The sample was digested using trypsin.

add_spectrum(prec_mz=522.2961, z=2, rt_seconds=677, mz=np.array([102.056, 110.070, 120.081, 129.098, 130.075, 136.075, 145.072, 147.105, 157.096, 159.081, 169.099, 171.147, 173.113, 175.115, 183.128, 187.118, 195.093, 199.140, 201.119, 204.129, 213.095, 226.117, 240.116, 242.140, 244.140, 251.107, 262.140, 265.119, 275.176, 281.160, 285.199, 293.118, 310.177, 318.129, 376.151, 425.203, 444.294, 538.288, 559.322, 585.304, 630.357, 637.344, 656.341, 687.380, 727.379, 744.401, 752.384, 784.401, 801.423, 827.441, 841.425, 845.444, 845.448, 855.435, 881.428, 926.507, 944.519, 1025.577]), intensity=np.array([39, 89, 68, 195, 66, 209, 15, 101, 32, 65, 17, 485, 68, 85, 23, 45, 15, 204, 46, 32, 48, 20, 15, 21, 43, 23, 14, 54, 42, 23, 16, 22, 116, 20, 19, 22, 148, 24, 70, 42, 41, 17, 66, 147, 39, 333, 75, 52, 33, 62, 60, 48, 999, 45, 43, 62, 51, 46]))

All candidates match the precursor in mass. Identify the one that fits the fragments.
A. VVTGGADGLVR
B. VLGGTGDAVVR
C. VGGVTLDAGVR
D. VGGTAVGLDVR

Choose A, VVTGGADGLVR. b and y ions matched: 7 for A, 3 for B, 3 for C and 3 for D.

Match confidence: 0.99
Fragment matches:
444.294 → y4
559.322 → y5
630.357 → y6
687.380 → y7
727.379 → y8-NH3
744.401 → y8
827.441 → y9-H2O
845.448 → y9
926.507 → y10-H2O
944.519 → y10